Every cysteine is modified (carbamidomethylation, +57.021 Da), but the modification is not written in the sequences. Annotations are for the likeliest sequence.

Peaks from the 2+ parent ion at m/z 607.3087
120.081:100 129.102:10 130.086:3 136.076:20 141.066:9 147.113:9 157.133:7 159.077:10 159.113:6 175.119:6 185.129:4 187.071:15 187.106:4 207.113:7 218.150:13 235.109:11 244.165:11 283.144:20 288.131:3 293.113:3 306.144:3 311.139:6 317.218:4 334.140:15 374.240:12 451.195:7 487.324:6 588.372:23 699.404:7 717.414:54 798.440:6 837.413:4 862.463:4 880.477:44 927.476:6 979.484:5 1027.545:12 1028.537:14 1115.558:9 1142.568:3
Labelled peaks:
ion	m/z
y1 +K	147.113
y2 +A	218.150
y3 +V	317.218
y4 +G	374.240
y5 +L	487.324
y5^2	244.165
y6 +T	588.372
y7 +E	717.414
y8 +Y	880.477
y9 +F	1027.545
y10 +D	1142.568
b2 +AD	187.071
b3 +F	334.140
y1-H2O	129.102
y1-NH3	130.086
y7-H2O	699.404
y8-H2O	862.463
a2	159.077
a3	306.144
internal-FY-CO	283.144
internal-YE	293.113
internal-FY	311.139
imm F	120.081
imm Y	136.076
Proposed sequence: ADFYETLGVAK
Estimated confidence: 99%
Close rivals: nothing close
Elemental formula: C56H84N12O18
Theoretical neutral mass: 1212.6027 Da
Intensity explained: 79%
Neutral mass: 1212.603 Da
Order not fixed by the main ion series: none

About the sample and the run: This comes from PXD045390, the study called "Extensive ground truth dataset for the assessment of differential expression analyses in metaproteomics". The protease here was trypsin. The instrument in this experiment was Orbitrap Exploris 480; ions were fragmented by HCD.